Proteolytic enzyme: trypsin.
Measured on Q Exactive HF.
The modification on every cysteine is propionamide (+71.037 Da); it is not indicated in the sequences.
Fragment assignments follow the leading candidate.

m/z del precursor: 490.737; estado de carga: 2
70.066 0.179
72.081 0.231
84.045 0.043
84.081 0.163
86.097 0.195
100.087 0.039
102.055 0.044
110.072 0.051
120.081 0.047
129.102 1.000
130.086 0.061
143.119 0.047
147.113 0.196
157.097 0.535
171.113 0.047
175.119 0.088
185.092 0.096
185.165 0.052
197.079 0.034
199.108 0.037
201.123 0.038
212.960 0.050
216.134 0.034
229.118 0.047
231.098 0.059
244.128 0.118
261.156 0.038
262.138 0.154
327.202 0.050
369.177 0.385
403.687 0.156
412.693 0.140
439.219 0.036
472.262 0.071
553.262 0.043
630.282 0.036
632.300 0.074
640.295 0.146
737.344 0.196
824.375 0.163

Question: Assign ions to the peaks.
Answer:
147.113 y1
439.219 y3
553.262 y4
640.295 y5
737.344 y6
369.177 y6++
824.375 y7
412.693 y7++
157.097 b2
244.128 b3
130.086 y1-NH3
403.687 y7-H2O++
129.102 a2
216.134 a3
185.092 internal SP
70.066 immonium P
72.081 immonium V
84.045 immonium E-H2O
84.081 immonium K-NH3
102.055 immonium E

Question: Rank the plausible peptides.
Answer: GVSPSNYEK
Estimated confidence: very high

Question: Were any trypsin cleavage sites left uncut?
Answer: The peptide contains none.

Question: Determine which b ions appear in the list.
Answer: b2 and b3.

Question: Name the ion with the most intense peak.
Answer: Ion: a2. m/z: 129.102. Corresponds to the first 2 residues (GV), charge 1+, minus CO.